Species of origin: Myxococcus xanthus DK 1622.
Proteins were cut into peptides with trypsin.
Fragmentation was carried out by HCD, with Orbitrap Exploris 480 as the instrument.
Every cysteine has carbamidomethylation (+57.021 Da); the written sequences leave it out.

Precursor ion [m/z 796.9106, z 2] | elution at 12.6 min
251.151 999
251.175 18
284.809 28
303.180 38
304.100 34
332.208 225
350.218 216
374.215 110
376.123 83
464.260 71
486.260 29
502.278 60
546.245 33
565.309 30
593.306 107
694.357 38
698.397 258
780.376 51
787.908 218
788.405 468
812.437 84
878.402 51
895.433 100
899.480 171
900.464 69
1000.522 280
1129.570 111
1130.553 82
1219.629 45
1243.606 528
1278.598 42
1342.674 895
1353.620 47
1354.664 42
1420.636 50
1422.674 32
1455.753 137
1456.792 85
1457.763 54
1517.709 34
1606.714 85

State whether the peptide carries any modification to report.
No reportable modification.

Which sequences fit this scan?
HLVNETSNPVQAQR, very high

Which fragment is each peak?
251.151 (b2), 303.180 (y2), 332.208 (b3-H2O), 350.218 (b3), 374.215 (y3), 464.260 (b4), 502.278 (y4), 565.309 (a5), 593.306 (b5), 694.357 (b6), 698.397 (y6), 787.908 (p-H2O++), 788.405 (p-NH3++), 812.437 (y7), 878.402 (b8-NH3), 895.433 (b8), 899.480 (y8), 1000.522 (y9), 1129.570 (y10), 1219.629 (b11), 1243.606 (y11), 1342.674 (y12), 1455.753 (y13)